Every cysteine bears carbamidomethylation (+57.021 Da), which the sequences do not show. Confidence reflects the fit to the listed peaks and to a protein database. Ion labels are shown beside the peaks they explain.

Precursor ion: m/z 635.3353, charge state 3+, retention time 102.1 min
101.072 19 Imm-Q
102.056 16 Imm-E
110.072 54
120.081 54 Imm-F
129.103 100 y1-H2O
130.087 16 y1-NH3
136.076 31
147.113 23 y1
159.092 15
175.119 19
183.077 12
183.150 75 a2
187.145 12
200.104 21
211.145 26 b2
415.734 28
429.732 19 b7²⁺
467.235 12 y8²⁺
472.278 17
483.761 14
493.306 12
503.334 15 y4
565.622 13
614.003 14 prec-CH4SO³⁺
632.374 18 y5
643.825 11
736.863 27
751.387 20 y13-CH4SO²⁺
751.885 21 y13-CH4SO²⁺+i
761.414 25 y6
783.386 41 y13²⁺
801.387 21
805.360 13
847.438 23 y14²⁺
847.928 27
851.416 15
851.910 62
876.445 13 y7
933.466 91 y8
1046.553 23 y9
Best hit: PIKPM(ox)QFLGDEETVRK - 0.99
Mods: oxidation on M5
Error: -1.7 ppm
Matched intensity: 61%
Bond coverage: 9 of 15
From protein: Phosphoglycerate mutase 1 (PGAM1, P18669)

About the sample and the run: The specimen is from Homo sapiens. The sample: material: cells; extract: HLA class I bound peptides (immunoprecipitation); fraction: SCX fraction 3. Peptide fragmentation: HCD.